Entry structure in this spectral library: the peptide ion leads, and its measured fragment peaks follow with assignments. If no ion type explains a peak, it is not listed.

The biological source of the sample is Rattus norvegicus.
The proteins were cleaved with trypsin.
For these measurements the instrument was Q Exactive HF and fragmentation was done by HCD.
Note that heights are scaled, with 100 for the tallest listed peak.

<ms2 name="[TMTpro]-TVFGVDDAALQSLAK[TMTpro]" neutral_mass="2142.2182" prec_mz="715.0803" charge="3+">
<mz_array>120.081 157.097 231.061 242.150 272.124 302.098 305.214 330.129 387.151 406.262 419.192 451.320 487.320 505.331 522.357 635.441 652.399 709.420 722.474 808.490 923.515 1038.542 1109.580 1180.617</mz_array>
<intensity_array>28 8 7 7 8 8 20 9 14 19 6 68 6 50 65 14 43 100 18 18 8 29 15 15</intensity_array>
<assignment>"immonium F" "int GV" "int DD" "int LQ" "int GVD" "int DDA" "tag ion" "int VDD" "int GVDD" "b(1)" "int FGVD" "y(1)" "b(2)-H2O" "b(2)" "y(2)" "y(3)" "b(3)" "b(4)" "y(4)" "b(5)" "b(6)" "b(7)" "b(8)" "b(9)"</assignment>
</ms2>
Estimated confidence: 99%

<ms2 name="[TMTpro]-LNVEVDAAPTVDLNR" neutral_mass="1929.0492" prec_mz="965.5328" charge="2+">
<mz_array>158.093 175.119 181.097 199.108 272.135 289.162 305.214 385.220 390.304 402.246 413.203 418.298 504.347 517.273 532.342 603.415 616.342 631.410 760.453 797.416 814.442 859.521 885.479 956.516 974.547 1045.586 1071.543 1116.622 1170.611 1299.653 1512.767</mz_array>
<intensity_array>9 48 8 7 14 8 42 10 34 100 24 52 6 12 46 12 6 23 31 8 23 8 10 87 20 13 11 10 16 9 9</intensity_array>
<assignment>"y(1)-NH3" "y(1)" "int PT-H2O" "int PT" "y(2)-NH3" "y(2)" "tag ion" "y(3)-NH3" "a(1)" "y(3)" "int PTVD" "b(1)" "a(2)" "y(4)" "b(2)" "a(3)" "y(5)" "b(3)" "b(4)" "y(7)-NH3" "y(7)" "b(5)" "y(8)" "y(9)" "b(6)" "b(7)" "y(10)" "b(8)" "y(11)" "y(12)" "y(14)"</assignment>
</ms2>
Estimated confidence: 99%

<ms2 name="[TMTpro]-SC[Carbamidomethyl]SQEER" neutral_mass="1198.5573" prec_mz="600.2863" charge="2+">
<mz_array>158.093 175.119 216.098 248.070 258.109 286.151 287.135 304.161 305.214 376.128 392.246 524.282 552.277 561.262 621.297 639.309 648.295 767.368 896.410</mz_array>
<intensity_array>26 100 7 7 8 6 13 78 12 12 15 7 16 6 6 13 10 15 7</intensity_array>
<assignment>"y(1)-NH3" "y(1)" "int SQ" "int C[Carbamidomethyl]S" "int QE" "y(2)-H2O" "y(2)-NH3" "y(2)" "tag ion" "int C[Carbamidomethyl]SQ" "b(1)" "a(2)" "b(2)" "y(4)" "b(3)-H2O" "b(3)" "y(5)" "b(4)" "b(5)"</assignment>
</ms2>
Estimated confidence: 99%

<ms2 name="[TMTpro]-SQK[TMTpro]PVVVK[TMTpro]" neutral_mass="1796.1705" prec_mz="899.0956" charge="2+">
<mz_array>296.197 305.215 364.252 392.247 451.320 492.310 502.295 520.306 550.390 561.368 574.869 624.402 649.458 845.578 924.613 952.608 1120.736 1148.730 1219.799 1247.798 1346.867</mz_array>
<intensity_array>9 85 9 42 100 10 10 38 55 10 14 10 35 78 44 99 22 39 9 39 25</intensity_array>
<assignment>"int PVV" "tag ion" "a(1)" "b(1)" "y(1)" "a(2)" "b(2)-H2O" "b(2)" "y(2)" "int QK[TMTpro]" "b(5)++" "b(6)++" "y(3)" "y(5)" "a(3)" "b(3)" "a(5)" "b(5)" "a(6)" "b(6)" "b(7)"</assignment>
</ms2>
Estimated confidence: 99%